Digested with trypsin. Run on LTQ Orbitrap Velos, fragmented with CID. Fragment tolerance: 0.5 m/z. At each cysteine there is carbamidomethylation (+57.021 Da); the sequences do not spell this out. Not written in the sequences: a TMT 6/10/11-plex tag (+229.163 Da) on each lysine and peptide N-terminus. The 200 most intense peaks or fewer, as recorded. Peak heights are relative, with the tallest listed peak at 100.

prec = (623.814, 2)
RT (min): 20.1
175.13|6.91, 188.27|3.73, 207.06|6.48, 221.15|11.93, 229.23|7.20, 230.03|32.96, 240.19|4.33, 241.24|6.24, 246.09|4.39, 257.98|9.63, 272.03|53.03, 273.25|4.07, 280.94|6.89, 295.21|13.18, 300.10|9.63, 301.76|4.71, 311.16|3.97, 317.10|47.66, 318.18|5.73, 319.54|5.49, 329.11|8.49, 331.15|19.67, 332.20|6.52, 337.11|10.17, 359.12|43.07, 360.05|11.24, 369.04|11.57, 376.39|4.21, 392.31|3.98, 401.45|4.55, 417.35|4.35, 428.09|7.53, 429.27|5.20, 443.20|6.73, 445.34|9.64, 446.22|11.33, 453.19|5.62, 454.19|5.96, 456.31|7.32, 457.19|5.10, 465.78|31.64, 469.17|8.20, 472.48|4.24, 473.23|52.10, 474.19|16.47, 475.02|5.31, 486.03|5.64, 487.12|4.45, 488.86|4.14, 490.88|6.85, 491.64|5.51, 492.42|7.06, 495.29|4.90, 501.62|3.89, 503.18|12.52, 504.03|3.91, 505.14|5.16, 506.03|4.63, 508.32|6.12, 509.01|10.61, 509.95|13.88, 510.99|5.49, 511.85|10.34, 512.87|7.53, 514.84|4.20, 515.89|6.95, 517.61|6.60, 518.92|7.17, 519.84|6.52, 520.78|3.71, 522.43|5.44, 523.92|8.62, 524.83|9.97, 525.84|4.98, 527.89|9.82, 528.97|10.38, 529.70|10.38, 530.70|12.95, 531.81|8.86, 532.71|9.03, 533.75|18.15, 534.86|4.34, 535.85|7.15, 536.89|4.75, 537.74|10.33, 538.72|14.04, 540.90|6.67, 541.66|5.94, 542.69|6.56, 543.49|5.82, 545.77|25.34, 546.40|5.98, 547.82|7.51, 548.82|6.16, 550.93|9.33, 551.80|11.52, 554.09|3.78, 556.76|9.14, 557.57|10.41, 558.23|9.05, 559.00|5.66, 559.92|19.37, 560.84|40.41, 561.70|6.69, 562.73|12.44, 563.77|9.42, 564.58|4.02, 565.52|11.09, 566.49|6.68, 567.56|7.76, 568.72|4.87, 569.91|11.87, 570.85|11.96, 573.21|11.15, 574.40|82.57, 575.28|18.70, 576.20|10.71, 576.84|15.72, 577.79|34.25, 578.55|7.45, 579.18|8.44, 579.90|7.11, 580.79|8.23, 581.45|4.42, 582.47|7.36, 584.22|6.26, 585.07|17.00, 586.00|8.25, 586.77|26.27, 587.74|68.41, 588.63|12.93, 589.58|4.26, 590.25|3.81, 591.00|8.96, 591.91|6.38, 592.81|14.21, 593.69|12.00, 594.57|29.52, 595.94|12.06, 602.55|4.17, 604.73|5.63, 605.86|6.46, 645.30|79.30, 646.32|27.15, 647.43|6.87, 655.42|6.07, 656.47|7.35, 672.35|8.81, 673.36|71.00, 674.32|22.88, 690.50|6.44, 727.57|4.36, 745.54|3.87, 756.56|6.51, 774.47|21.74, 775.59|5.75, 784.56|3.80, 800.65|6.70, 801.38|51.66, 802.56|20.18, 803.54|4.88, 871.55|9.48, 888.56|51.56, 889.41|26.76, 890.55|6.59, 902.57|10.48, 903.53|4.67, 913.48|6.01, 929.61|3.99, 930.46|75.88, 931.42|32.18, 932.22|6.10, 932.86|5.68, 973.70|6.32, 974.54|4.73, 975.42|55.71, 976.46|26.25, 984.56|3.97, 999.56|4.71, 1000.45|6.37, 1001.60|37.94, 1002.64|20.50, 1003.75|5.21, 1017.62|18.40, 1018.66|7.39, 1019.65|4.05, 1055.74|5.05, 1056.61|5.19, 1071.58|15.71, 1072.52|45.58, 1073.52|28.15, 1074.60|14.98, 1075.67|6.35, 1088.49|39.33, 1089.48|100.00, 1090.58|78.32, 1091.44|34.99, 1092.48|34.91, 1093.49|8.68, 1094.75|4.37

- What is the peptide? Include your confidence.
  ENEAQEAAR 0.99

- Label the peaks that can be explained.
  175.13 → y1
246.09 → y2
317.10 → y3
331.15 → a1
359.12 → b1
360.05 → b1 isotope
445.34 → a2
446.22 → y4
456.31 → b2-NH3
473.23 → b2
474.19 → b2 isotope
574.40 → y5 or a3
645.30 → y6
646.32 → y6 isotope
673.36 → b4
674.32 → b4 isotope
774.47 → y7
775.59 → y7 isotope
801.38 → b5
802.56 → b5 isotope
888.56 → y8
889.41 → y8 isotope
930.46 → b6
931.42 → b6 isotope
1001.60 → b7
1002.64 → b7 isotope
1072.52 → b8
1073.52 → b8 isotope